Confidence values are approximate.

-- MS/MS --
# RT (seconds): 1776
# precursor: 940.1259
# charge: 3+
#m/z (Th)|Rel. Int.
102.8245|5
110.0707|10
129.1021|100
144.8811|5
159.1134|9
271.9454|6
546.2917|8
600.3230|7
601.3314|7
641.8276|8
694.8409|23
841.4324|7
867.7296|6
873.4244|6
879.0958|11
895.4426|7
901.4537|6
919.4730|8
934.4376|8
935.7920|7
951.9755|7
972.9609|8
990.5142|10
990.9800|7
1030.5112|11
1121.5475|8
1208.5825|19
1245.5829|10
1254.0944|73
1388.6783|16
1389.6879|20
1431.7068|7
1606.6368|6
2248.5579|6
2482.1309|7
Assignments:
y5+	601.33
y12+	1388.68
y12++	694.84
b5+	600.32
b8+ +PFG	901.45
b9+ +E	1030.51
b12-NH3++	641.83
p-NH3+++	934.44
y12+ iso1	1389.69
Potential peptides:
  LRAQMPFGEPTAMPGDKDFQPLSER	60%

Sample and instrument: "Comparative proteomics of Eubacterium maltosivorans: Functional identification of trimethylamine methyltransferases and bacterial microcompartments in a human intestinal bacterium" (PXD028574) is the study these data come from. The material is from Eubacterium maltosivorans. Peptides were generated by digestion with trypsin. Fragmentation was carried out by HCD, with Orbitrap Exploris 480 as the instrument.